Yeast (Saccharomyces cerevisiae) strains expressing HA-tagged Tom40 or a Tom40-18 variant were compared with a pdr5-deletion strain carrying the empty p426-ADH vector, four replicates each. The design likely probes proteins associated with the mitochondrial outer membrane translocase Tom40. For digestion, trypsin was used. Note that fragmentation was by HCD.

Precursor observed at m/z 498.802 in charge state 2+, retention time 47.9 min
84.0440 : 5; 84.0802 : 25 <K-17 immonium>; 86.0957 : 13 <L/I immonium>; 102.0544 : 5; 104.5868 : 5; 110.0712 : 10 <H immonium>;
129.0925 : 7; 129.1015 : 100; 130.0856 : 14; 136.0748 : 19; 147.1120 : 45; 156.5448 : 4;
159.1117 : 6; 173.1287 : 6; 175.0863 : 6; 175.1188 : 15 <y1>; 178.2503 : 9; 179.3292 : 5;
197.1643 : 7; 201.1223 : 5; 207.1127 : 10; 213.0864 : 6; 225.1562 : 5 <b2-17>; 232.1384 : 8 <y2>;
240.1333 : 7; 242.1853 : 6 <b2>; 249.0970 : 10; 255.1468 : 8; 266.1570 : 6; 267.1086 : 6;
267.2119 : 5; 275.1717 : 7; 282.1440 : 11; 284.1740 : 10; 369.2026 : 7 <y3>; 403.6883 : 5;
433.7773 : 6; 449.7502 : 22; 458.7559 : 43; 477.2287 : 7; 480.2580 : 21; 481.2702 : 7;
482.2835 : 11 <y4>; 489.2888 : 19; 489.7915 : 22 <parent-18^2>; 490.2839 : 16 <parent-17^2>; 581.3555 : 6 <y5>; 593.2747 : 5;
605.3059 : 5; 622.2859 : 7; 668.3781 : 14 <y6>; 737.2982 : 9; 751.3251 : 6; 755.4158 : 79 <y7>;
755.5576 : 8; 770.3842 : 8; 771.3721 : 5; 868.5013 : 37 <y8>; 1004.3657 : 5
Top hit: KLSSVLHGR
Confidence: firm, 99%
Modifications: none
Theoretical neutral mass: 995.5876 Da
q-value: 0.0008
Observed mass: 995.589 Da
Residues the ladder does not order: none